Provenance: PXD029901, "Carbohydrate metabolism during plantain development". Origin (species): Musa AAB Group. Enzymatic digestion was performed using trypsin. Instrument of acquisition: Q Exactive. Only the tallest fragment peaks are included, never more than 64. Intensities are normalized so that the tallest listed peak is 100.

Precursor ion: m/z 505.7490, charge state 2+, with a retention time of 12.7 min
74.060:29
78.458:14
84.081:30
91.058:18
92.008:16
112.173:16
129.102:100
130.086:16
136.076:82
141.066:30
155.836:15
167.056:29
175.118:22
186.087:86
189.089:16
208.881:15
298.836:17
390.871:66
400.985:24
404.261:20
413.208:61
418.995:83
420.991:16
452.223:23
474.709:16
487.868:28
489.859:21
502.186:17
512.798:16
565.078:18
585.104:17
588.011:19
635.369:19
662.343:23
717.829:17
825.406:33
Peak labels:
- 175.118: y1 +R
- 404.261: y3 +TK
- 662.343: y5 +EE
- 825.406: y6 +Y
- 413.208: y6++
- 186.087: b2 +AN
- 74.060: Imm-T
- 84.081: Imm-K-NH3
- 136.076: Imm-Y
Best candidate: ANYEETKR
Posterior probability: 95%
PTMs: none; Chemical formula: C42H67N13O16; Cleavages seen: 4 of 7; Measured neutral mass: 1009.483 Da